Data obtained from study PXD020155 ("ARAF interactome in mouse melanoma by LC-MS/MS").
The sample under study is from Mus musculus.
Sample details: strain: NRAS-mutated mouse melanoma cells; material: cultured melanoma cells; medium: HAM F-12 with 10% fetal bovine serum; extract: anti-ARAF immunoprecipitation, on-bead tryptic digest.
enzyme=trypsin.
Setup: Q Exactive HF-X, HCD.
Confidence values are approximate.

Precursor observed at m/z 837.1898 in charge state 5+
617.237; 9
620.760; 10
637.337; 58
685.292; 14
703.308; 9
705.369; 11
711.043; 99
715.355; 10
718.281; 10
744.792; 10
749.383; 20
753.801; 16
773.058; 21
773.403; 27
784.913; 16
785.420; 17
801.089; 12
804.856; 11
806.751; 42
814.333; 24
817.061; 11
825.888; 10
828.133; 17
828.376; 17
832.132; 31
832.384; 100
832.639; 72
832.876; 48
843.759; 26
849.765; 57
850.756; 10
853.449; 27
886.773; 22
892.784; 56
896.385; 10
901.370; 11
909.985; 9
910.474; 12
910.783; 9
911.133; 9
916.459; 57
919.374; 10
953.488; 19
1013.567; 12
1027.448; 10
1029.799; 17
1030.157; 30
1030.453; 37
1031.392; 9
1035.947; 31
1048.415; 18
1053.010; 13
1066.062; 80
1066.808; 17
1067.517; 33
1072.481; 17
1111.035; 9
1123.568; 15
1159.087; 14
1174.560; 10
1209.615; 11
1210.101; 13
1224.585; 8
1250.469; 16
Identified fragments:
m/z 1013.57: y10+
m/z 784.91: y16++
m/z 853.45: y17++ +H
m/z 909.99: y18++ +L
m/z 953.49: y19++ +S
m/z 1066.06: y21++ +PQ
m/z 711.04: y21+++
m/z 1123.57: y22++ +D
m/z 749.38: y22+++
m/z 1159.09: y23++ +A
m/z 773.06: y23+++
m/z 1209.62: y24++ +T
m/z 806.75: y24+++
m/z 849.77: y25+++ +E
m/z 892.78: y26+++ +E
m/z 916.46: y27+++ +A
m/z 703.31: b6+
m/z 919.37: b8+ +ES
m/z 1048.42: b9+ +E
m/z 1250.47: b11+ +SD
m/z 718.28: b13++ +GQ
m/z 753.80: b14++ +A
m/z 685.29: b6-H2O+
m/z 814.33: b7-H2O+
m/z 901.37: b8-H2O+
m/z 1031.39: b9-NH3+
m/z 617.24: b11-NH3++
m/z 744.79: b14-H2O++
m/z 785.42: y16++ iso1
Sequences that fit:
1. EMQDKAESESDGQAEETADPQSLHSGRSPAPVQTATTAPK: good
Calculated mass: 4180.9091 Da | Matched intensity: 48% | Backbone bonds with an ion: 16 of 39 | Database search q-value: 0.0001 | Protein: Eukaryotic translation initiation factor 4 gamma 3 (Eif4g3, Q80XI3) | Residues: 463-502 | Taxon: Mus musculus | Observed mass: 4180.913 Da | Stretches of unproven order: E1-A6, E7-S8, S10-D11, G12-Q13, P20-Q21, S25-A30, P31-K40